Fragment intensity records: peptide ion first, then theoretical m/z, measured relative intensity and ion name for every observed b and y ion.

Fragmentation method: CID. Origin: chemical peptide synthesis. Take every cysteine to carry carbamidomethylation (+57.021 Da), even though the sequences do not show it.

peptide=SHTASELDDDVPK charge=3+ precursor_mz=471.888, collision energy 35
147.113	16	y1
172.121	1	y3++
199.095	20	b4++
225.098	11	b2
242.611	4	b5++
244.166	305	y2
287.148	8	y5++
307.132	77	b6++
326.146	8	b3
343.234	31	y3
344.661	178	y6++
363.674	612	b7++
397.183	41	b4
401.203	601	y7++
421.188	281	b8++
458.261	71	y4
465.724	32	y8++
478.701	10	b9++
484.215	43	b5
509.240	6	y9++
536.215	84	b10++
544.759	6	y10++
573.288	307	y5
585.749	526	b11++
595.283	80	y11++
613.258	563	b6
634.276	96	b12++
663.812	1	y12++
688.315	999	y6
726.342	92	b7
801.399	129	y7
841.369	10	b8
930.441	1	y8
956.396	2	b9
1017.474	1	y9
1071.422	18	b10
1170.491	1	b11

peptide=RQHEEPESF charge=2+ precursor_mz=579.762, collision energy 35
166.086	8	y1
253.118	89	y2
276.138	9	b4++
285.167	40	b2
340.659	19	b5++
382.161	7	y3
389.186	89	b6++
422.226	122	b3
453.707	527	b7++
479.214	620	y4
497.223	700	b8++
501.712	10	y8++
551.268	203	b4
608.256	35	y5
680.311	999	b5
737.299	19	y6
777.364	22	b6
874.358	34	y7
906.406	145	b7
993.438	16	b8
1002.416	1	y8

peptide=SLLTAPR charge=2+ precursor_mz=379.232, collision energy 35
175.119	22	y1
201.123	426	b2
272.172	61	y2
279.174	170	y5++
314.207	283	b3
335.716	8	y6++
343.209	147	y3
415.255	118	b4
444.257	500	y4
486.292	29	b5
557.341	999	y5
583.345	17	b6
670.425	1	y6

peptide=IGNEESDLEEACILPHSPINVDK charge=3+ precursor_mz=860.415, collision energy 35
262.140	14	y2
285.156	23	b3
294.671	3	y5++
343.198	13	y6++
361.208	10	y3
386.714	20	y7++
414.198	67	b4
455.243	75	y8++
475.251	29	y4
503.769	163	y9++
543.241	56	b5
560.311	106	y10++
588.335	8	y5
616.854	36	y11++
630.273	41	b6
685.388	165	y6
696.869	109	y12++
732.387	198	y13++
745.300	482	b7
772.420	119	y7
796.909	155	y14++
861.430	1	y15++
904.412	60	b16++
909.479	88	y8
987.427	55	b9
996.454	1	b18++
1006.532	556	y9
1019.002	999	y18++
1052.996	9	b19++
1110.018	15	b20++
1116.469	42	b10
1119.616	128	y10
1187.506	53	b11
1217.066	70	b22++
1232.700	55	y11
1347.537	45	b12
1392.730	22	y12
1460.621	110	b13
1463.767	11	y13
1573.705	61	b14

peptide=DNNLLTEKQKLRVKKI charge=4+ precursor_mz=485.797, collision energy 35
215.159	12	y5+++
230.077	93	b2
244.184	10	y4++
252.853	4	y6+++
260.197	40	y2
322.234	11	y5++
338.238	12	y8+++
344.120	191	b3
378.776	21	y6++
380.936	54	y9+++
388.292	15	y3
433.242	67	b11+++
442.824	86	y7++
457.204	999	b4
457.633	999	y11+++
464.740	124	b8++
495.328	380	y12+++
506.853	26	y8++
518.298	17	b13+++
528.770	5	b9++
533.022	539	y13+++
560.997	78	b14+++
570.288	28	b5
592.817	148	b10++
609.051	228	y15+++
635.422	44	y10++
643.461	23	y5
649.359	32	b11++
671.336	251	b6
685.946	96	y11++
727.410	43	b12++
742.488	108	y12++
756.545	5	y6
776.944	2	b13++
799.030	22	y13++
800.378	14	b7
928.473	1	b8

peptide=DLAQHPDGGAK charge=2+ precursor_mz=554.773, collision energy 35
218.150	14	y2
229.118	241	b2
275.171	13	y3
283.140	7	b5++
300.155	155	b3
332.193	405	y4
341.169	112	y7++
405.199	57	y8++
428.214	59	b4
440.717	662	y9++
447.220	90	y5
481.720	14	b10++
497.259	719	y10++
544.273	999	y6
565.273	235	b5
662.326	28	b6
681.331	849	y7
777.353	390	b7
809.390	155	y8
834.374	12	b8
880.427	218	y9
891.396	24	b9
962.433	123	b10
993.511	1	y10

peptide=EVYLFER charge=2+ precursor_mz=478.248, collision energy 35
175.119	52	y1
229.118	43	b2
282.661	3	y4++
304.162	433	y2
364.192	240	y5++
392.182	16	b3
451.230	999	y3
505.266	18	b4
564.314	217	y4
652.334	6	b5
727.377	206	y5
781.377	4	b6
826.446	1	y6